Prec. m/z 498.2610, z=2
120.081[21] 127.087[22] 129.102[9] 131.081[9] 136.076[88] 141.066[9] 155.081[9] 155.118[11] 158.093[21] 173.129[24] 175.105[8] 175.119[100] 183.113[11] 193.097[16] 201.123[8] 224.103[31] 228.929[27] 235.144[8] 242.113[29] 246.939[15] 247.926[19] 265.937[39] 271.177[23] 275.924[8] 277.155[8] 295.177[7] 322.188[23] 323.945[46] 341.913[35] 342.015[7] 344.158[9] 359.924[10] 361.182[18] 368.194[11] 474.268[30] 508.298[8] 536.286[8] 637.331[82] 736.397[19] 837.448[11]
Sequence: GTTVYLADR
Reliability: high
Mods: none; Chemical formula: C43H70N12O15; Error: -0.9 ppm; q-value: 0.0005; Neutral mass: 994.507 Da
Explained peaks: 175.119 (y1) | 136.076 (Y immonium) | 637.331 (y5) | 474.268 (y4) | 242.113 (b3-H2O) | 173.129 (int. TV-CO) | 158.093 (y1-NH3) | 736.397 (y6) | 361.182 (y3) | 183.113 (int. TV-H2O) | 837.448 (y7) | 131.081 (a2) | 141.066 (b2-H2O) | 344.158 (y3-NH3) | 201.123 (int. TV) | 277.155 (int. YL)

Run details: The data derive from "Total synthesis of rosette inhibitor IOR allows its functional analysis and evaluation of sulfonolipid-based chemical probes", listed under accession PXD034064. Photoaffinity probe (7.5 µM) labelling with UV crosslinking, then click chemistry to biotin-TAMRA. Streptavidin enrichment with on-bead trypsin/Lys-C digestion, or in-gel digestion. Nano-LC on a 50 cm C18 column, DDA on Q Exactive Plus/HF. Enzyme used for proteolysis: trypsin.